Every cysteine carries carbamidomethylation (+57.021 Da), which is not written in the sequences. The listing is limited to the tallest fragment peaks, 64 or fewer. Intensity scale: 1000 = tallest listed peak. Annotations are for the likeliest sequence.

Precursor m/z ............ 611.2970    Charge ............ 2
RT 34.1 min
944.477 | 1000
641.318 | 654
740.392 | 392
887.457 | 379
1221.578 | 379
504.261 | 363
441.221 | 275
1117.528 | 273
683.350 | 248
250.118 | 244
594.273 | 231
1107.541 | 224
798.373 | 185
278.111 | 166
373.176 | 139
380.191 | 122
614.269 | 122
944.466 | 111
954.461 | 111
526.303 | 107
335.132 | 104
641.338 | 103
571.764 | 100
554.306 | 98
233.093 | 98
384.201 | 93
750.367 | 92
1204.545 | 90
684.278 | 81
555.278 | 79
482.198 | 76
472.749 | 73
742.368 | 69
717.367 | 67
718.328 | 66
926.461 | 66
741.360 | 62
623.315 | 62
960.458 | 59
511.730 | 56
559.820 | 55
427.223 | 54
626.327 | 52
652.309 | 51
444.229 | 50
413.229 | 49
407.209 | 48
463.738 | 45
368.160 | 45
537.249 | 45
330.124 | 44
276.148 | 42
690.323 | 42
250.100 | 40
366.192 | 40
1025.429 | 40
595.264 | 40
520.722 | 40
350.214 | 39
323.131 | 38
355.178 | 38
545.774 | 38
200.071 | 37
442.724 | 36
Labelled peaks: y4 at 504.261 | y5 at 641.318 | y6 at 740.392 | y7 at 887.457 | y7(2+) at 444.229 | y8 at 944.477 | y8(2+) at 472.749 | y9 at 1107.541 | b2 at 278.111 | b3 at 335.132 | b4 at 482.198 | b6 at 718.328 | b8 at 960.458 | y3-18 at 373.176 | y5-18 at 623.315 | y8-18 at 926.461 | y8-18(2+) at 463.738 | b7-18(2+) at 407.209 | a2 at 250.118 | precursor at 1221.578 | internal VHI at 350.214 | internal YGF at 368.160 | internal HIE at 380.191 | internal FVH at 384.201 | internal GFVH at 441.221
Call: NYGFVHIEDK [firm, 99%]
Modifications: none
Precursor mass error: -2.6 ppm
Matched intensity: 62%
Residues the ladder does not order: I7-E8, D9-K10

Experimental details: Organism of origin: Bos taurus. Recorded for this sample: strain: Holstein (donor dams); material: pooled embryos; setting: developed in vivo; time: blastocyst. The enzyme used for digestion was trypsin. The peptides were measured on timsTOF Pro.